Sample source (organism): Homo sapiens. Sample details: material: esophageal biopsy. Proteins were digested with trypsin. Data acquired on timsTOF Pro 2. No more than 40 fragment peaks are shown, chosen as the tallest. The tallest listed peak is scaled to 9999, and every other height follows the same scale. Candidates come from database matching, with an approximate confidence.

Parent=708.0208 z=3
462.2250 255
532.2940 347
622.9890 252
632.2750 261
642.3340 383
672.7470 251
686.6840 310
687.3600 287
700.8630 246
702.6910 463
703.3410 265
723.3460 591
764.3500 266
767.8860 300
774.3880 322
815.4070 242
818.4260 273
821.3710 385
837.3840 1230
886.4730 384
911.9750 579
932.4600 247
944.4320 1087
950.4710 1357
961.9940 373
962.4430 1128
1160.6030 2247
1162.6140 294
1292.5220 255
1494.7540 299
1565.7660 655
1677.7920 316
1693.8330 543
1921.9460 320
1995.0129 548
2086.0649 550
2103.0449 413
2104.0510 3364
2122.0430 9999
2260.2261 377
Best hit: EAVEKEFEPLLNWM(ox)KDK (confidence 0.99)
Elemental formula: C96H148N22O30S; Calculated mass: 2121.0452 Da; Mass error: -2.2 ppm; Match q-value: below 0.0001; Protein match: Endoplasmin (HSP90B1, P14625); Residues: 609-625; Stretches of unproven order: E1-A2, V3-E4, E6-E8, W13-K17
Peak identities: y5 at 723.35, y6 at 837.38, y7 at 950.47, y8^2+ at 532.29, y9 at 1160.60, y12 at 1565.77, y13 at 1693.83, y15 at 1921.95, b8 at 962.44, y7-64 at 886.47, y7-18 at 932.46, y12-18^2+ at 774.39, b7-18 at 815.41, b8-18 at 944.43, precursor-64^3+ at 686.68, precursor at 2122.04